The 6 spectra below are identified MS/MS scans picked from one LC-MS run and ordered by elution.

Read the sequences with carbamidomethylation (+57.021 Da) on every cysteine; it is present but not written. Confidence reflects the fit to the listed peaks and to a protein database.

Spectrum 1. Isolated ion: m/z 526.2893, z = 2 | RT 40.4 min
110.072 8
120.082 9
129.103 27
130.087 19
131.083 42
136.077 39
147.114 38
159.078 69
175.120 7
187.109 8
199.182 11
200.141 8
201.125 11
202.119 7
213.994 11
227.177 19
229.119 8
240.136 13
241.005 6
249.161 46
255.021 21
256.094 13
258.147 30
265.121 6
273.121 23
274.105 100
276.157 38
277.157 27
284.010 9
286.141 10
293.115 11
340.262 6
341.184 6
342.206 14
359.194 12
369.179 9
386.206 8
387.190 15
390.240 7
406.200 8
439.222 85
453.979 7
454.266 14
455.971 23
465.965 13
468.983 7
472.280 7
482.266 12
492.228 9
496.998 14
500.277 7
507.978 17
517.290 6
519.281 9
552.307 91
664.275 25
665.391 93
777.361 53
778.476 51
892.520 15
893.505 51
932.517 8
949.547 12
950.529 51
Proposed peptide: TGN(+0.98)LLLYEK
How sure: almost certain
Precursor neutral mass: 1050.564 Da; Order not fixed by the main ion series: none
Explained peaks:
y1 147.114
y2 276.157
y3 439.222
y4 552.307
y5 665.391
y6 778.476
y7 893.505
y8 950.529
b2 159.078
b3 274.105
b4 387.190
b5 500.277
y1-H2O 129.103
y1-NH3 130.087
y2-H2O 258.147
y8-H2O 932.517
b3-H2O 256.094
b4-H2O 369.179
b5-H2O 482.266
a2 131.083
a4 359.194
a5 472.280
p-H2O++ 517.290
int. LL-CO 199.182
int. N(+0.98)L-CO 201.125
int. LL 227.177
int. N(+0.98)L 229.119
int. LY-CO 249.161
int. YE-CO 265.121
int. LY 277.157
int. GN(+0.98)L 286.141
int. YE 293.115
int. LLL 340.262
int. N(+0.98)LL 342.206
int. LLY 390.240
int. LYE 406.200
int. LLYE 519.281
imm. Y 136.077

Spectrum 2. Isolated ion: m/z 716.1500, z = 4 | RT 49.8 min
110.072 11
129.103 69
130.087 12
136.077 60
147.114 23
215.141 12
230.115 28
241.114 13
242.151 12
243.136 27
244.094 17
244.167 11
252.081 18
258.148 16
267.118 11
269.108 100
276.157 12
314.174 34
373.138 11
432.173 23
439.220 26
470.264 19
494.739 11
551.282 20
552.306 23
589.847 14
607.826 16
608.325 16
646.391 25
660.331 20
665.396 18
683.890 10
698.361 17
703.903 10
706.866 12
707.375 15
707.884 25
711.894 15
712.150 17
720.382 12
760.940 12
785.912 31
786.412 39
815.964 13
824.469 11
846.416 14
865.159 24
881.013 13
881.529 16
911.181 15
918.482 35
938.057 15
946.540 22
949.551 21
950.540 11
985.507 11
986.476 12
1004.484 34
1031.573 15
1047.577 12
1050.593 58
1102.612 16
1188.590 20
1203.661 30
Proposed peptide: MHYKGNKELLQLDIKTGNLLLYEK
How sure: almost certain
Precursor neutral mass: 2860.571 Da; Order not fixed by the main ion series: M1-H2, K4-E8, Q11-L12, G17-L19
Explained peaks:
y1 147.114
y2 276.157
y3 439.220
y4 552.306
y5 665.396
y8 949.551
y9 1050.593
y10++ 589.847
y11++ 646.391
y12++ 703.903
y14++ 824.469
y15++ 881.013
y22+++ 865.159
b2 269.108
b3 432.173
b8++ 494.739
b9++ 551.282
b10++ 607.826
b13++ 785.912
y1-H2O 129.103
y1-NH3 130.087
y2-H2O 258.148
y14-NH3++ 815.964
a2 241.114
p-NH3++++ 711.894
int. EL-CO 215.141
int. LQ 242.151
int. EL 243.136
int. LQLD 470.264
imm. H 110.072
imm. Y 136.077
b10++ isotope 608.325
p-NH3++++ isotope 712.150
b13++ isotope 786.412

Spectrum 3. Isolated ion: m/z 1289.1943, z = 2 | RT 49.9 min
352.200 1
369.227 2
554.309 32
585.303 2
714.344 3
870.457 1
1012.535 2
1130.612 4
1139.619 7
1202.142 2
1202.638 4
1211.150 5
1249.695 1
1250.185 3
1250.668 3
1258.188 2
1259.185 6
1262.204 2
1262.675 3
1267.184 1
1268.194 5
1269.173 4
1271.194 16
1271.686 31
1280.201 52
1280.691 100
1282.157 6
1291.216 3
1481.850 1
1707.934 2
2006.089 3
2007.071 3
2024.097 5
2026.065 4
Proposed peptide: ALDREERPELSLTLTALDGGAPPR
How sure: highly likely
Precursor neutral mass: 2576.374 Da; Order not fixed by the main ion series: A1-D3, R4-E5, P8-E9, L10-D18, G19-A21
Explained peaks:
y3 369.227
y6 554.309
y15 1481.850
y17 1707.934
y21++ 1139.619
b5 585.303
b6 714.344
b7 870.457
b18 2024.097
b18++ 1012.535
b23++ 1202.142
y3-NH3 352.200
y21-H2O++ 1130.612
b18-H2O 2006.089
b18-NH3 2007.071
p-H2O++ 1280.201
p-NH3++ 1280.691
b23++ isotope 1202.638

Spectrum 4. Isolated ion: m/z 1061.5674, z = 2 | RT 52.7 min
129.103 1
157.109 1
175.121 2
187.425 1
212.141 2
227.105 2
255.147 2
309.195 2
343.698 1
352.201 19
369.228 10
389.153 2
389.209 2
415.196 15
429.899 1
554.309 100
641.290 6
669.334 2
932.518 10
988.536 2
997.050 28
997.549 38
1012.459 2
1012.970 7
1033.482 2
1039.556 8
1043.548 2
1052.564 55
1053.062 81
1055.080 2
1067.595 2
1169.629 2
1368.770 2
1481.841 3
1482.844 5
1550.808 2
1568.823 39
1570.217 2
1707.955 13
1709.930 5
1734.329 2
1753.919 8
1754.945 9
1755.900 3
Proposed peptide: EERPELSLTLTALDGGAPPR
How sure: almost certain
Precursor neutral mass: 2121.120 Da; Order not fixed by the main ion series: P4-E5, S7-T9, L10-L13, G15-A17
Explained peaks:
y1 175.121
y3 369.228
y6 554.309
y7 669.334
y11 1067.595
y14 1368.770
y15 1481.841
y17 1707.955
y18++ 932.518
y19++ 997.050
b3 415.196
b5 641.290
b14 1568.823
b17 1753.919
y1-H2O 157.109
y2-NH3 255.147
y3-NH3 352.201
y19-NH3++ 988.536
b14-H2O 1550.808
p-H2O++ 1052.564
p-NH3++ 1053.062
int. PE 227.105
y19++ isotope 997.549

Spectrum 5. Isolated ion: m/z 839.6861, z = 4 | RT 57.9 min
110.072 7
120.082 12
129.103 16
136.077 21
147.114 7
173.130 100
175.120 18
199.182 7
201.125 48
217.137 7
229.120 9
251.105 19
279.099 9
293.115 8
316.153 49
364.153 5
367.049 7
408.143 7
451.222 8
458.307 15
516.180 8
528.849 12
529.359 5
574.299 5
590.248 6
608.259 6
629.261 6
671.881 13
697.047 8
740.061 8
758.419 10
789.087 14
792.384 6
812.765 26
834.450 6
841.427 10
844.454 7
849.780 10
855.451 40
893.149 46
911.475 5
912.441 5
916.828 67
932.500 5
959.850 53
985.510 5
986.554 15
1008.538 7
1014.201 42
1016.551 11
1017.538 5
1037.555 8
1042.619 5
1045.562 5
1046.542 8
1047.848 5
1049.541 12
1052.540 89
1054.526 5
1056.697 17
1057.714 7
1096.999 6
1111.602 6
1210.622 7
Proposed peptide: SLDYEALQAFEFRVGATDRGSPALSSEALVR
How sure: highly likely
Precursor neutral mass: 3354.715 Da; Order not fixed by the main ion series: S1-L2, F12-D18, R19-E27, A28-V30
Explained peaks:
y1 175.120
y4 458.307
y13++ 671.881
y20+++ 697.047
y21+++ 740.061
y22+++ 789.087
y23+++ 812.765
y24+++ 855.451
y25+++ 893.149
y26+++ 916.828
y27+++ 959.850
y28+++ 1014.201
y29+++ 1052.540
b2 201.125
b3 316.153
b5 608.259
b7 792.384
b5-H2O 590.248
a2 173.130
int. LD 229.120
int. DY-CO 251.105
int. DY 279.099
int. YE 293.115
int. YEA 364.153
int. DYE 408.143
imm. F 120.082
imm. Y 136.077

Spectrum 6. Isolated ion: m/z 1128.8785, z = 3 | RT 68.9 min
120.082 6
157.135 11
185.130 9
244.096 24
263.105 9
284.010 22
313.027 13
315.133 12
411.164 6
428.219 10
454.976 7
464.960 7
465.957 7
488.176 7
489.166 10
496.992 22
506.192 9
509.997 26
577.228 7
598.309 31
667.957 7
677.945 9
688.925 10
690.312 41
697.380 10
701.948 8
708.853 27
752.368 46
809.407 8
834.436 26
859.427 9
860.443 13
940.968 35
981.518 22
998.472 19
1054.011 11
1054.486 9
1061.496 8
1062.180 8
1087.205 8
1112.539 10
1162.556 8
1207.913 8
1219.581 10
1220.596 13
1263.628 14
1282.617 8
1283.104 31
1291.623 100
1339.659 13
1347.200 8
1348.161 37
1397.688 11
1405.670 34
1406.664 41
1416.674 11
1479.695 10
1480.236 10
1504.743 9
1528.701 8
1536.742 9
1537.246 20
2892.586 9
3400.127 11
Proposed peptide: IAQDFDIGSNTVQN(+0.98)YTISPNSHFHVATHNR
How sure: highly likely
Precursor neutral mass: 3383.614 Da; Order not fixed by the main ion series: I1-A2, G8-S9, V12-Q13, T16-I17, P19-H22, A26-R30
Explained peaks:
y5 598.309
y6 697.380
y7 834.436
y8 981.518
y12 1416.674
y12++ 708.853
y13++ 752.368
y15++ 859.427
y16++ 940.968
y17++ 998.472
y21++ 1219.581
y23++ 1291.623
y24++ 1348.161
y25++ 1405.670
y27++ 1536.742
b2 185.130
b4 428.219
b6 690.312
b10 1061.496
b11 1162.556
y18-NH3++ 1054.011
y23-H2O++ 1282.617
y23-NH3++ 1283.104
y24-NH3++ 1339.659
a2 157.135
int. QD 244.096
int. DF 263.105
int. AQD 315.133
int. QDFD 506.192
imm. F 120.082
y27++ isotope 1537.246

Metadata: Derived from Homo sapiens. Protease: trypsin. The method of fragmentation was HCD.